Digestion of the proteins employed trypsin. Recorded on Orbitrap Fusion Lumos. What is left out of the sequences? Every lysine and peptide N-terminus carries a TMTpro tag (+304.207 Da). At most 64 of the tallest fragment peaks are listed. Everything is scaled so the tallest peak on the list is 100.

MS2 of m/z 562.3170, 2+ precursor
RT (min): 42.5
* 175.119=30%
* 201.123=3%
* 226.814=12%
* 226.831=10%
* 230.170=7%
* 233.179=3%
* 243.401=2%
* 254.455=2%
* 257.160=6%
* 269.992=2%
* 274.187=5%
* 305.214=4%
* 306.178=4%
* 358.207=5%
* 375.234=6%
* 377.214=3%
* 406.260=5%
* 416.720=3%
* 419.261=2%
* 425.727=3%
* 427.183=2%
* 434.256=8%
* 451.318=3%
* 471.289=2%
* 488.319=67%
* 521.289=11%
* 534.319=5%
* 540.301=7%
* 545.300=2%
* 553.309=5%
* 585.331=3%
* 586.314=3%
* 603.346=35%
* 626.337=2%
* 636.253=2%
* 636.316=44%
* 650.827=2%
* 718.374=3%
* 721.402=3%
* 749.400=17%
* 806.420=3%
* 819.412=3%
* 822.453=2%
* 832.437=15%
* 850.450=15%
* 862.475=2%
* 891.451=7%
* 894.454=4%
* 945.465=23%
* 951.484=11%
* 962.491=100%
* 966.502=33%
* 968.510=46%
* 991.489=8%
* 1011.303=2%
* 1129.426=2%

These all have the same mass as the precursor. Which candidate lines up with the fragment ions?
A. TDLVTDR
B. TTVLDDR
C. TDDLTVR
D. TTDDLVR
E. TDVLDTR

Selected: C, TDDLTVR. In terms of matched b and y ions, the counts are 5 for A, 3 for B, 11 for C, 5 for D and 5 for E.

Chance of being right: 99%
What each peak is:
y(4)+	488.319
b(3)+	636.316
y(5)+	603.346
y(1)+	175.119
b(4)+	749.400
b(5)+	850.450
b(5)-H2O+	832.437
b(2)+	521.289
y(2)-NH3+	257.160
y(3)+	375.234
y(3)-NH3+	358.207
b(1)+	406.260
precursor-H2O++	553.309
y(2)+	274.187
whole tag	305.214
internal-TV	201.123
y(5)-H2O+	585.331
y(6)+	718.374
a(4)+	721.402
y(5)-NH3+	586.314
y(4)-NH3+	471.289
a(5)+	822.453